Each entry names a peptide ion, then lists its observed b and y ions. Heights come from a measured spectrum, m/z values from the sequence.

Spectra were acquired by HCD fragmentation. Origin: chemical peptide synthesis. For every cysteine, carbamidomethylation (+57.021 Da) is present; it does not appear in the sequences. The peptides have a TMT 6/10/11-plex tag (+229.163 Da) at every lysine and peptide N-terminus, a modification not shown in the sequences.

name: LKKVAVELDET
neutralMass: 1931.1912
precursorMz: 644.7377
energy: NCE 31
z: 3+
x: [842.552,728.497,907.074,785.039,120.066,663.976,614.441,578.923,529.389,249.108,350.760,364.135]
intensity: [100,75,54,39,36,36,29,18,11,7,4,4]
ion: ["b9++","b7++","b10++","b8++","y1","b6++","b5++","b4++","b3++","y2","b2++","y3"]

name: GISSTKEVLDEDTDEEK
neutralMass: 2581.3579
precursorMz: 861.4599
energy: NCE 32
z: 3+
x: [744.937,581.348,866.972,634.361,630.882,1094.505,376.276,850.436,975.009,687.424,1209.532,1322.616,400.276,505.318,965.462,1104.052,287.192,809.459,1092.052,749.388,487.308,516.826,574.340,1039.531,1421.684,675.387,1161.688,954.496,1148.594,1260.756,1550.727,1048.536,917.496,1005.020]
intensity: [100,57,52,50,48,46,45,45,34,29,27,26,22,21,21,18,17,15,15,12,10,10,10,9,9,8,7,6,6,6,6,5,4,4]
ion: ["b10++","b7++","b12++","y3","b8++","y7","y1","y5","b14++","b9++","y8","y9","b2","y2","y6","b16++","b1","b11++","y15++","y4","b3","b6++","b4","b15++","y10","b5","b7","y12++","y16++","b8","y11","y14++","b13++","y13++"]

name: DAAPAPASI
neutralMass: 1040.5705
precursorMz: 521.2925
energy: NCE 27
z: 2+
x: [655.361,387.224,219.134,487.271,823.451,910.483,132.102,416.234,555.314,584.324]
intensity: [100,30,21,16,16,4,3,2,2,2]
ion: ["b5","y4","y2","b3","b7","b8","y1","b2","y6","b4"]

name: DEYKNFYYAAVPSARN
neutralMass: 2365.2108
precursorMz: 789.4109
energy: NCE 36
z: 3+
x: [709.871,628.340,544.284,826.922,862.440,791.403,554.806,345.197,785.426,474.240,948.490,714.389,497.784,911.974,643.352,1111.553,637.303,1011.518,946.996,360.199,447.231,1258.621,272.646,133.061,289.162,865.465,1039.535,1372.664,1108.604,1004.017,994.561,1255.672]
intensity: [100,92,86,77,71,66,65,42,37,33,33,32,24,21,18,17,12,9,7,6,6,6,5,4,4,4,4,4,3,2,1,1]
ion: ["b7++","b6++","y5","b9++","b10++","b8++","b5++","b1","y8","b2","y9","y7","b4++","b11++","y6","y10","b3","y15++","y14++","y3","y4","y11","y5++","y1","y2","y13++","b14++","y12","b5","b13++","b4","b6"]

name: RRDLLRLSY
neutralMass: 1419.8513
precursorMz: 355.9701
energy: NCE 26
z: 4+
x: [219.805,764.466,347.228,182.081,413.933,269.113,271.690,181.462,329.203,384.922,651.382,257.499,538.298]
intensity: [100,17,9,7,6,3,3,2,2,2,2,1,1]
ion: ["b3+++","y6","b6+++","y1","b8+++","y2","b2++","b2+++","b3++","b7+++","y5","b4+++","y4"]

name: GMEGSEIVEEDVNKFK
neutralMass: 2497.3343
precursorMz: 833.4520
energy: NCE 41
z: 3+
x: [820.371,376.276,933.455,523.344,287.192,547.275,547.360,691.328,418.232,604.296,1032.523,1405.635,994.645,1161.566,497.826,880.602,440.805,1093.713,669.395,1290.609,604.874,783.451,1208.740,1337.783,1466.826,733.916,988.506,1565.894,839.993,1504.704,976.541,1618.747]
intensity: [100,44,43,37,33,33,29,28,26,21,18,15,11,11,9,8,6,6,5,5,4,4,4,4,4,3,3,3,2,2,1,1]
ion: ["b6","y1","b7","y2","b1","b3","y5++","b5","b2","b4","b8","b11","y4","b9","y4++","y3","y3++","y5","y7++","b10","y6++","y9++","y6","y7","y8","y8++","b14++","y9","y10++","b12","y13++","b13"]